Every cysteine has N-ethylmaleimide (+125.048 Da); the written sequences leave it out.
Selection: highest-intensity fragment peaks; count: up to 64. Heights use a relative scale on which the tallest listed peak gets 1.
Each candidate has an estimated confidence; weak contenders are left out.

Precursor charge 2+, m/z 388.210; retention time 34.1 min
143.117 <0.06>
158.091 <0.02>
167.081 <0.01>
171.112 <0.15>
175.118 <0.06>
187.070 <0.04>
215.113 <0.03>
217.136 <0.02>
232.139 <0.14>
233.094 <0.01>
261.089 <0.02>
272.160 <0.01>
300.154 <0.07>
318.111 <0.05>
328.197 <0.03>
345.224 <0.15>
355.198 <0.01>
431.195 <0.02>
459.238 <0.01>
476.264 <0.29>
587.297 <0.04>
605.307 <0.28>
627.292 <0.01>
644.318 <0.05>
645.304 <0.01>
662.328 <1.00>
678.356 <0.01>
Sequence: LGEMIGR (confident)
Mods: none
Elemental formula: C32H58N10O10S
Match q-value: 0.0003
Observed mass: 774.405 Da
Order taken from the database: none
Labelled peaks: 175.118 [y1] | 232.139 [y2] | 345.224 [y3] | 476.264 [y4] | 605.307 [y5] | 662.328 [y6] | 171.112 [b2] | 300.154 [b3] | 431.195 [b4] | 158.091 [y1-NH3] | 215.113 [y2-NH3] | 328.197 [y3-NH3] | 459.238 [y4-NH3] | 587.297 [y5-H2O] | 644.318 [y6-H2O] | 645.304 [y6-NH3] | 143.117 [a2] | 272.160 [a3] | 187.070 [internal-GE] | 233.094 [internal-EM-CO] | 261.089 [internal-EM] | 318.111 [internal-GEM]

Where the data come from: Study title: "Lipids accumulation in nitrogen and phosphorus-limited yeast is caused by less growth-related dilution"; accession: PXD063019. Species in the dataset: Yarrowia lipolytica and Rhodotorula toruloides. Recorded for this sample: strain: IFO0880; material: cells; method: label-free data-dependent acquisition, Orbitrap Fusion Lumos. The digestion used trypsin. Fragmentation technique: HCD.